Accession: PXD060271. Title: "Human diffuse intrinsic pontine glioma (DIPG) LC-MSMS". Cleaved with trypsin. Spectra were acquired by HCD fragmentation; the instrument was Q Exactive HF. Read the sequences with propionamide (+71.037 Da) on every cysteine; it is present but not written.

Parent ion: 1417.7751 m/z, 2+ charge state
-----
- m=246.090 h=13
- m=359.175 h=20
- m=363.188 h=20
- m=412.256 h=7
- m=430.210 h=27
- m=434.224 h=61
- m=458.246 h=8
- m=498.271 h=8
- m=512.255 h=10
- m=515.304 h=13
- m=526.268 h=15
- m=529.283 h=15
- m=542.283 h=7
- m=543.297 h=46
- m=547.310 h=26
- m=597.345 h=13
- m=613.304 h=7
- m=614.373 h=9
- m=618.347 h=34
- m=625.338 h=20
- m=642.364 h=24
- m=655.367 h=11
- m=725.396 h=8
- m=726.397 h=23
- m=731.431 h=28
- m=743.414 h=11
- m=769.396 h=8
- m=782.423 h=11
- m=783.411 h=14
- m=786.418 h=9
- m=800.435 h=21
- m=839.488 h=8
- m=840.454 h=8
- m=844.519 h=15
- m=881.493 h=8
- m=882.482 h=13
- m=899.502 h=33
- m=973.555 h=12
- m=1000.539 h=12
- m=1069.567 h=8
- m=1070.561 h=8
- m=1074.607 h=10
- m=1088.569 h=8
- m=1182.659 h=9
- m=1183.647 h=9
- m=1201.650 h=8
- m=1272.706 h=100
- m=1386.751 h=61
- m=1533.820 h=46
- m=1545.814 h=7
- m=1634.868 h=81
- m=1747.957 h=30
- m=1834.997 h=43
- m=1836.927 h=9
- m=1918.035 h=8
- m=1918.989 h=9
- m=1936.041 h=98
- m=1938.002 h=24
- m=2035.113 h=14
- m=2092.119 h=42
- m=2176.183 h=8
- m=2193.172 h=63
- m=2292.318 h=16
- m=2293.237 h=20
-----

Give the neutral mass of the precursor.
Computed: 2833.536 Da. Method: (m/z − 1.00728) × 2.

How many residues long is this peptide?
27 residues long.

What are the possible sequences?
AIMNLVTGVTSLTFNPTTEILAIASEK, near certain, 99%

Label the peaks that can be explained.
internal MN = 246.090, internal IMN = 359.175, y(3)+ = 363.188, b(4)+ = 430.210, y(4)+ = 434.224, internal MNLV = 458.246, a(5)+ = 515.304, b(5)-NH3+ = 526.268, internal PTTEI = 542.283, b(5)+ = 543.297, y(5)+ = 547.310, a(6)+ = 614.373, y(6)+ = 618.347, b(6)-NH3+ = 625.338, b(6)+ = 642.364, internal PTTEIL = 655.367, b(7)-H2O+ = 725.396, y(7)+ = 731.431, b(7)+ = 743.414, b(8)-H2O+ = 782.423, b(8)-NH3+ = 783.411, b(8)+ = 800.435, y(8)+ = 844.519, b(9)-H2O+ = 881.493, b(9)-NH3+ = 882.482, b(9)+ = 899.502, y(9)+ = 973.555, b(11)-H2O+ = 1069.567, b(11)-NH3+ = 1070.561, y(10)+ = 1074.607, y(21)-NH3++ = 1088.569, b(12)-H2O+ = 1182.659, b(12)-NH3+ = 1183.647, y(12)+ = 1272.706, y(13)+ = 1386.751, y(14)+ = 1533.820, b(15)-NH3+ = 1545.814, y(15)+ = 1634.868, y(16)+ = 1747.957, y(17)+ = 1834.997, y(18)-H2O+ = 1918.035, y(18)-NH3+ = 1918.989, y(18)+ = 1936.041, y(19)+ = 2035.113, y(20)+ = 2092.119, y(21)+ = 2193.172

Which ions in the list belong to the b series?
b4, b5, b6, b7, b8 and b9.

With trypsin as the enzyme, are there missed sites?
No, none.